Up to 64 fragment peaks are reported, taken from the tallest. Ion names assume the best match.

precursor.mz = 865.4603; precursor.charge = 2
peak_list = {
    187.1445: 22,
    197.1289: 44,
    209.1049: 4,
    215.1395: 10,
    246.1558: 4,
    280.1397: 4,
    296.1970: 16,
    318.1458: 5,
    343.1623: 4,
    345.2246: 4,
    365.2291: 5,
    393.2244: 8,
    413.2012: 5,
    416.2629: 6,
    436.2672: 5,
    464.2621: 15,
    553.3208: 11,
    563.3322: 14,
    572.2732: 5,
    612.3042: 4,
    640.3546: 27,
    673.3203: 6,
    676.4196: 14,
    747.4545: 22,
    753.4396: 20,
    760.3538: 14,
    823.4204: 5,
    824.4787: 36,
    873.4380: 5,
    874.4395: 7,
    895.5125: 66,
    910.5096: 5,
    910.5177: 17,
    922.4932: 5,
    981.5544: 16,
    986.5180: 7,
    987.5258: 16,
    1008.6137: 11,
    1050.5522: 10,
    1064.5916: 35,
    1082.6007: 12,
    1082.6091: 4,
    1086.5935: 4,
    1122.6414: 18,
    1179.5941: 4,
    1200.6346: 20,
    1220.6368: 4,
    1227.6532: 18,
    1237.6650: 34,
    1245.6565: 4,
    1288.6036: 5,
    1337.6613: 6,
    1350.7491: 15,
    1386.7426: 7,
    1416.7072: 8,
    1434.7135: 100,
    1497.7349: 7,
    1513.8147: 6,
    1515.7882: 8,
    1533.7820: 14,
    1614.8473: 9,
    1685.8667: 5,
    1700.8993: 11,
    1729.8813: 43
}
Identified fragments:
197.1289	b2
296.1970	b3
823.4204	y7
922.4932	y8
1050.5522	y10
1179.5941	y11
1337.6613	y13
1416.7072	y14-H2O
1434.7135	y14
1533.7820	y15
1614.8473	y16-H2O
Leading candidate: PVVPGTEGAVETFEAVK - likely, 80%

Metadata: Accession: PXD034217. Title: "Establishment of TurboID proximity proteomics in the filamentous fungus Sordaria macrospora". Derived from Sordaria macrospora. The digest was prepared with trypsin. Spectra from Q Exactive HF. Fragment peaks have been charge-reduced to 1+ wherever their charge could be determined.